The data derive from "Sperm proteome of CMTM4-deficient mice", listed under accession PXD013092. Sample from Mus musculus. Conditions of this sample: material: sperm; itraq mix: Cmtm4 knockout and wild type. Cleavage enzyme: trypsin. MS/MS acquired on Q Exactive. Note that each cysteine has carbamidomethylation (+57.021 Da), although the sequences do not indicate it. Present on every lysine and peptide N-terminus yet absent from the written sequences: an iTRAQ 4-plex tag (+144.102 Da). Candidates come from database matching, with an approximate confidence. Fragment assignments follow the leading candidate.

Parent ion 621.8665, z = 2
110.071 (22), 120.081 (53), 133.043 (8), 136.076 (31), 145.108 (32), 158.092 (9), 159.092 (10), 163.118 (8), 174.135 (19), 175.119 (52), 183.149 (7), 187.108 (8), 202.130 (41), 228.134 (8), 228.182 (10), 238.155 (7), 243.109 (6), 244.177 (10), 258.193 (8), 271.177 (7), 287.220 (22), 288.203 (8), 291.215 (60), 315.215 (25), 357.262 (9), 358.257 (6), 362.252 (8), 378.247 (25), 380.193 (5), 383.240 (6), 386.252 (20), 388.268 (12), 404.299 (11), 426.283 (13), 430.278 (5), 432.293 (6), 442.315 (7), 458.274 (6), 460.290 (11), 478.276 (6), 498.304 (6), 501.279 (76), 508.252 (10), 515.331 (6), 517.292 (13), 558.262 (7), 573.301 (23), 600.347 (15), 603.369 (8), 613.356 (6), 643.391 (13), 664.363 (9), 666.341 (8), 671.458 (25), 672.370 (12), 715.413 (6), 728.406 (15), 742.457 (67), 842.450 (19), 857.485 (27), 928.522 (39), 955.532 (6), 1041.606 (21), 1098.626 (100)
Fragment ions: intact tag = 145.11; y1-NH3 = 158.09; a1 = 174.14; y1 = 175.12; b1 = 202.13; int VQ = 228.13; int QN = 243.11; y2-NH3 = 271.18; a2 = 287.22; y2 = 288.20; b2 = 315.22; a3 = 358.26; b3 = 386.25; y4-NH3 = 498.30; b4 = 501.28; y4 = 515.33; b5 = 600.35; parent-NH3 2+ = 613.36; y5 = 643.39; b6 = 728.41; y6 = 742.46; b7 = 842.45; y7 = 857.49; y8 = 928.52; b8 = 955.53; y9 = 1041.61
Likeliest peptide: GLADVQNLLR
P(correct): 0.99
Explained intensity: 49%
Source protein: Spectrin alpha chain, erythrocytic 1 (Spta1, P08032)
Residues: 716-725
Protein's organism: Mus musculus
Measured neutral mass: 1241.718 Da
Order not shown by the fragments: none